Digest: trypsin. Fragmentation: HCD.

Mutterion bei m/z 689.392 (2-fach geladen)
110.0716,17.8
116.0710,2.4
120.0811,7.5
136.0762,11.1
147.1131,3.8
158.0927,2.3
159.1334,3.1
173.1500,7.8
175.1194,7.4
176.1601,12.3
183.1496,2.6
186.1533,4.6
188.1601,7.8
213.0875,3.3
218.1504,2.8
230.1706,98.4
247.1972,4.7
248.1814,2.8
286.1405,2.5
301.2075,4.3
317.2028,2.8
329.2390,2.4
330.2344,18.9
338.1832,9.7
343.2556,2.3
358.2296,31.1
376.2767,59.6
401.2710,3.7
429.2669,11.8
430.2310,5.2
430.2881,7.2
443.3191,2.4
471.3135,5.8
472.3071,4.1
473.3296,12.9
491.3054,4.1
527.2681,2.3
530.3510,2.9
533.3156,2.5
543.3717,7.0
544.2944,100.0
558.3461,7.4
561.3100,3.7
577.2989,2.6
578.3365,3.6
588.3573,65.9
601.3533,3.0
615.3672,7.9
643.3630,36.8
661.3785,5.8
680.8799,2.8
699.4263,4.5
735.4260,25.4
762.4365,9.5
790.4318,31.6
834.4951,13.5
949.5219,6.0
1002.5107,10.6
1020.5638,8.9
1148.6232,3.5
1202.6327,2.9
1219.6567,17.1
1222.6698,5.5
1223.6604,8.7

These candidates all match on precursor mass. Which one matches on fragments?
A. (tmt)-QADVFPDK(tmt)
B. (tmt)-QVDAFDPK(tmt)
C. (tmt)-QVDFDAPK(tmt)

Choice A ((tmt)-QADVFPDK(tmt)).

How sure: very high
Interpreted peaks: 544.2944: b3, 230.1706: cleaved tag, 588.3573: y3, 376.2767: y1, 643.3630: b4, 790.4318: b5, 358.2296: b1, 735.4260: y4, 330.2344: a1, 834.4951: y5, 429.2669: b2, 1002.5107: b7, 762.4365: a5, 1020.5638: y7, 615.3672: a4, 120.0811: immonium F, 949.5219: y6, 491.3054: y2, 401.2710: a2, 213.0875: int. PD, 680.8799: precursor-NH3²⁺, 286.1405: int. ADV, 527.2681: b3-NH3